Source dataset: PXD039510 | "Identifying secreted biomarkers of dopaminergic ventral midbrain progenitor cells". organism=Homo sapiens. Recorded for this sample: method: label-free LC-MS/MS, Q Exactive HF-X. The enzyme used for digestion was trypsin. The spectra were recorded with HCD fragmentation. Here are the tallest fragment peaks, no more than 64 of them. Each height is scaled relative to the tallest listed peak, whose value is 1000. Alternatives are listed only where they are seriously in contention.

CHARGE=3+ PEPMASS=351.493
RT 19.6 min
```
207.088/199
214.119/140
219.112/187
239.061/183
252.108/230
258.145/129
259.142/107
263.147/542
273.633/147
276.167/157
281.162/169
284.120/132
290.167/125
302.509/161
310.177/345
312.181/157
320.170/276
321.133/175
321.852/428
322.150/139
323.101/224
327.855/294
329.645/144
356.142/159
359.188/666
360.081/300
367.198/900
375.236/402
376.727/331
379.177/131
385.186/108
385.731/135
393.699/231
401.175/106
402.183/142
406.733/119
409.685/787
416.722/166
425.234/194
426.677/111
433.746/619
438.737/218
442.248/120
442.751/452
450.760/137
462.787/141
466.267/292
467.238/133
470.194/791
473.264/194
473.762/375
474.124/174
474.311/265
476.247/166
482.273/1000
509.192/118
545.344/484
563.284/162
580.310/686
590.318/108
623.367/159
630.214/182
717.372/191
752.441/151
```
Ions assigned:
  310.177 y2 +YK
  367.198 y3 +G
  466.267 y4 +V
  580.310 y5 +N
  717.372 y6 +H
  359.188 y6++
  470.194 y7++ +C[Cysteinyl]
  563.284 y5-NH3
  474.124 C[Cysteinyl]HN internal
Proposed sequence: LC[Cysteinyl]HNVGYK
Confidence in the match: highly likely
PTMs: cysteinylation on C2
Elemental formula: C44H69N13O13S2
Cleavages seen: 6 of 7
Organism: Homo sapiens
Neutral mass: 1051.457 Da
Stretches of unproven order: Y7-K8